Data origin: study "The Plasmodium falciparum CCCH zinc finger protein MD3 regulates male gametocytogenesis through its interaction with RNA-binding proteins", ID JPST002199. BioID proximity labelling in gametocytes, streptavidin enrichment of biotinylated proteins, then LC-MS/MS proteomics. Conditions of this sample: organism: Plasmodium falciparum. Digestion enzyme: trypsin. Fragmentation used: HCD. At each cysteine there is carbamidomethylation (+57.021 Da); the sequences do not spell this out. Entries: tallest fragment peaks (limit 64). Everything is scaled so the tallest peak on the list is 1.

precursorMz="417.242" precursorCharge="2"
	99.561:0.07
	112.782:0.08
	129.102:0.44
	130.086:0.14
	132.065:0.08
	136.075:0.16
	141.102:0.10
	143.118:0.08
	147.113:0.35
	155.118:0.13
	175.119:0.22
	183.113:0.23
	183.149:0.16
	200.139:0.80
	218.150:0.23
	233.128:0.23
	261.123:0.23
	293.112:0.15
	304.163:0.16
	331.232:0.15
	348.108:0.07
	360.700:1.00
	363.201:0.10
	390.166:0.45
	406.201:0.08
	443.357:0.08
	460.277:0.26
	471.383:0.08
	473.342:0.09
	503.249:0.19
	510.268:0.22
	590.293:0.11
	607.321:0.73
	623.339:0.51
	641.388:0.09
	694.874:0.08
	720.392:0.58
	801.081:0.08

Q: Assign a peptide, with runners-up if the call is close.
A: LPYEIAK (almost certain)

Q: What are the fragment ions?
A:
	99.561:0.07 ?
	112.782:0.08 ?
	129.102:0.44 y1-H2O
	130.086:0.14 y1-NH3
	132.065:0.08 ?
	136.075:0.16 imm Y
	141.102:0.10 ?
	143.118:0.08 ?
	147.113:0.35 y1
	155.118:0.13 ?
	175.119:0.22 ?
	183.113:0.23 ?
	183.149:0.16 a2
	200.139:0.80 y2-H2O
	218.150:0.23 y2
	233.128:0.23 internal PY-CO
	261.123:0.23 internal PY
	293.112:0.15 internal YE
	304.163:0.16 ?
	331.232:0.15 y3
	348.108:0.07 ?
	360.700:1.00 y6++
	363.201:0.10 ?
	390.166:0.45 internal PYE
	406.201:0.08 ?
	443.357:0.08 ?
	460.277:0.26 y4
	471.383:0.08 ?
	473.342:0.09 ?
	503.249:0.19 b4
	510.268:0.22 ?
	590.293:0.11 ?
	607.321:0.73 ?
	623.339:0.51 y5
	641.388:0.09 ?
	694.874:0.08 ?
	720.392:0.58 y6
	801.081:0.08 ?

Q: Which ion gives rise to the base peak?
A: The identity of the m/z 360.700 peak is y6++: the last 6 residues (PYEIAK), charge 2+.

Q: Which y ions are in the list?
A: y1, y2, y3, y4, y5 and y6.

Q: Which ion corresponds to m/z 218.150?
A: You are looking at y2 at m/z 218.150, which corresponds to the last 2 residues (AK), charge 1+.

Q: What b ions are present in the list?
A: b4.